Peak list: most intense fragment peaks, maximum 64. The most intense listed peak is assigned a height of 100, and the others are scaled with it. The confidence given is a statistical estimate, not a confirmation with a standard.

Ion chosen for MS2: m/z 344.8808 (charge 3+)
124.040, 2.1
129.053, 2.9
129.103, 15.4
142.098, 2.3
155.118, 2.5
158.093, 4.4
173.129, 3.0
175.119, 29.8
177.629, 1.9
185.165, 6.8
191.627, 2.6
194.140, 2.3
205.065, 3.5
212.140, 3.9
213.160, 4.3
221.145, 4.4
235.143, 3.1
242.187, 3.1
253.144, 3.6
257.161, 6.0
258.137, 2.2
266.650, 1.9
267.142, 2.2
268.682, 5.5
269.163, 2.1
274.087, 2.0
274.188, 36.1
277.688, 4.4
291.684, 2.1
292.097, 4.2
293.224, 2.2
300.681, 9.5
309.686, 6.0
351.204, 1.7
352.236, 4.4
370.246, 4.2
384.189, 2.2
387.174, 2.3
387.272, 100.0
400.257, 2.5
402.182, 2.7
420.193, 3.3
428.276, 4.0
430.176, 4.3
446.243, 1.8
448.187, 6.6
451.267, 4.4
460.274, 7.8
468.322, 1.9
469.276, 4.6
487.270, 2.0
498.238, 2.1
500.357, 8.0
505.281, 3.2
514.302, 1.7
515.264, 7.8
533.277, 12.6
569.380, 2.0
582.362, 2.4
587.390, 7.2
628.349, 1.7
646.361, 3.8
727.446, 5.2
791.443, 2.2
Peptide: LKGM(+15.99)SLLVR 99%
Modified residues: oxidation on M4 | Formula: C45H85N13O12S | Observed mass: 1031.621 Da
Matched peaks:
124.040, 2.1 (?)
129.053, 2.9 (?)
129.103, 15.4 (?)
142.098, 2.3 (?)
155.118, 2.5 (?)
158.093, 4.4 (y1-NH3)
173.129, 3.0 (?)
175.119, 29.8 (y1)
177.629, 1.9 (?)
185.165, 6.8 (internal LV-CO)
191.627, 2.6 (?)
194.140, 2.3 (y3^2+)
205.065, 3.5 (internal GM(+15.99))
212.140, 3.9 (?)
213.160, 4.3 (internal LV)
221.145, 4.4 (?)
235.143, 3.1 (?)
242.187, 3.1 (b2)
253.144, 3.6 (?)
257.161, 6.0 (y2-NH3)
258.137, 2.2 (b5-H2O^2+)
266.650, 1.9 (?)
267.142, 2.2 (b5^2+)
268.682, 5.5 (?)
269.163, 2.1 (?)
274.087, 2.0 (internal GM(+15.99)S-H2O)
274.188, 36.1 (y2)
277.688, 4.4 (?)
291.684, 2.1 (?)
292.097, 4.2 (internal GM(+15.99)S)
293.224, 2.2 (?)
300.681, 9.5 (?)
309.686, 6.0 (?)
351.204, 1.7 (?)
352.236, 4.4 (?)
370.246, 4.2 (y3-NH3)
384.189, 2.2 (?)
387.174, 2.3 (?)
387.272, 100.0 (y3)
400.257, 2.5 (?)
402.182, 2.7 (?)
420.193, 3.3 (internal KGM(+15.99)S)
428.276, 4.0 (y8-CH4SO^2+)
430.176, 4.3 (?)
446.243, 1.8 (b4)
448.187, 6.6 (?)
451.267, 4.4 (y8-H2O^2+)
460.274, 7.8 (y8^2+)
468.322, 1.9 (?)
469.276, 4.6 (b5-CH4SO)
487.270, 2.0 (?)
498.238, 2.1 (?)
500.357, 8.0 (y4)
505.281, 3.2 (a5)
514.302, 1.7 (?)
515.264, 7.8 (b5-H2O)
533.277, 12.6 (b5)
569.380, 2.0 (y5-H2O)
582.362, 2.4 (b6-CH4SO)
587.390, 7.2 (y5)
628.349, 1.7 (b6-H2O)
646.361, 3.8 (b6)
727.446, 5.2 (y7-CH4SO)
791.443, 2.2 (y7)

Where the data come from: Species: Homo sapiens. Protease for the digest: trypsin. For these spectra the fragmentation method was HCD.